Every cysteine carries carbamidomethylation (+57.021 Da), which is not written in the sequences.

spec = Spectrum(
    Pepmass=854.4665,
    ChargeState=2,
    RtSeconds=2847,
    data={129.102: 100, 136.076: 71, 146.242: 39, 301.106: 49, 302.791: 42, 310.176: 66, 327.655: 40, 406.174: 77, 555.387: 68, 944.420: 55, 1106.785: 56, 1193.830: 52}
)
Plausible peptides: {"KTLIVTAESNQNVYK": 0.60}
Interpreted peaks: y(1)-H2O at 129.102; Imm-Y at 136.076; y(2) at 310.176; b(5) at 555.387

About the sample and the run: The sample: organism: Clostridium kluyveri-dominated enrichment culture; material: cell pellet; medium: mineral medium. Peptides were generated by digestion with trypsin. MS/MS on Q Exactive, fragmentation by HCD.